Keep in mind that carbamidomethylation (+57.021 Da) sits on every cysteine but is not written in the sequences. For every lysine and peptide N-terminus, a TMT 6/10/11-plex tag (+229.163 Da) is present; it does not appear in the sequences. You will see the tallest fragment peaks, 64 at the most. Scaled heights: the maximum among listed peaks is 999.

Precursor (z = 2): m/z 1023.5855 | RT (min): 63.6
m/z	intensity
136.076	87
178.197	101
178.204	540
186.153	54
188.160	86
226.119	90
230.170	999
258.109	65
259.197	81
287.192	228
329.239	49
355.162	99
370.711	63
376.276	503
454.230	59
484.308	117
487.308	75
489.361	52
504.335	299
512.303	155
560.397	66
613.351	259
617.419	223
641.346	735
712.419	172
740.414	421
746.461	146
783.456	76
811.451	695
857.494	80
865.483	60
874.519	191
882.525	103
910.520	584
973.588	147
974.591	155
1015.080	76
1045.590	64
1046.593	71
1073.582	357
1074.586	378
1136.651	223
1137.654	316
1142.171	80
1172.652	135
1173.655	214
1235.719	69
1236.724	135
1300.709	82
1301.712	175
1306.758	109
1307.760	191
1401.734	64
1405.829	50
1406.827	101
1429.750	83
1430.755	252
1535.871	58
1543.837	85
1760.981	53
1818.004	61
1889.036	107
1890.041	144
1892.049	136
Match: GPQEVAVYVQEIQK
Match confidence: confident
Other candidates: none found
Modified residues: only the fixed ones | Explained intensity: 72% | Bond coverage: 12 of 13 | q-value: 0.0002 | Measured neutral mass: 2045.156 Da | Residues whose order the peaks leave open: P2-Q3
Identified fragments:
| m/z | ion |
|---|---|
| 376.276 | y1 |
| 504.335 | y2 |
| 617.419 | y3 |
| 746.461 | y4 |
| 874.519 | y5 |
| 973.588 | y6 |
| 1136.651 | y7 |
| 1235.719 | y8 |
| 1306.758 | y9 |
| 1405.829 | y10 |
| 287.192 | b1 |
| 512.303 | b3 |
| 641.346 | b4 |
| 740.414 | b5 |
| 811.451 | b6 |
| 910.520 | b7 |
| 1073.582 | b8 |
| 1172.652 | b9 |
| 1300.709 | b10 |
| 1429.750 | b11 |
| 487.308 | y2-NH3 |
| 857.494 | y5-NH3 |
| 259.197 | a1 |
| 484.308 | a3 |
| 613.351 | a4 |
| 712.419 | a5 |
| 783.456 | a6 |
| 882.525 | a7 |
| 1045.590 | a8 |
| 1015.080 | prec-NH3^2+ |
| 226.119 | int. PQ |
| 258.109 | int. QE |
| 355.162 | int. PQE |
| 454.230 | int. PQEV |
| 136.076 | imm(Y) |
| 230.170 | whole tag |
| 974.591 | y6 M+1 |
| 1046.593 | a8 M+1 |
| 1074.586 | b8 M+1 |

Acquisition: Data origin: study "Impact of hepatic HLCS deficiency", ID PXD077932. The analysed material came from Mus musculus. Conditions of this sample: run type: fraction series; material: liver; genotype: Hlcs floxed; time: 24 h fasted; tmt mix: eGFP-injected control and iCre-injected Hlcs liver knockout; fraction: 4. Proteins were subjected to digestion with trypsin. These are HCD spectra acquired on Orbitrap Fusion Lumos.